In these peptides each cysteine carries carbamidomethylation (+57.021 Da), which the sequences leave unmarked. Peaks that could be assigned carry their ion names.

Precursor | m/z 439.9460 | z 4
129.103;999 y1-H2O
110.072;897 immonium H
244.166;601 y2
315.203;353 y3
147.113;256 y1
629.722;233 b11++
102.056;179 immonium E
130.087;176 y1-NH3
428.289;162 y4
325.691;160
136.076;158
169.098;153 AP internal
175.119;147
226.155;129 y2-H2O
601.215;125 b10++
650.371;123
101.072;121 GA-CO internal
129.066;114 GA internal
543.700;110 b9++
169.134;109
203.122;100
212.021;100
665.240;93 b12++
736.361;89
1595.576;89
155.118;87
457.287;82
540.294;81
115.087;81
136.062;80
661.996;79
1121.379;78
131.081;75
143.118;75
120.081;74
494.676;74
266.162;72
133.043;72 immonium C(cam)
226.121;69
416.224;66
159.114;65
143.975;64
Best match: HCDDDGRTEN(deam)GALAPK
Posterior probability: 85%
Lower-ranked matches: none in contention
Modifications: deamidation on N10
Elemental formula: C69H109N23O29S
Calculated mass: 1755.7482 Da
Precursor mass error: +3.8 ppm
Bonds covered: 7 of 15
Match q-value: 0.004
Species: Homo sapiens
Order taken from the database: H1-E9

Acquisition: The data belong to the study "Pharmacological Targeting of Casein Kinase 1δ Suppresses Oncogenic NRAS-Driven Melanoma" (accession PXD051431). The sample was taken from Homo sapiens. The sample: strain: SK-MEL-103; material: cells; treatment: bait: empty vector (FLAG-S); extract: tandem affinity purification (anti-FLAG then S-protein). Proteins were subjected to digestion with trypsin. Acquired on Q Exactive with HCD.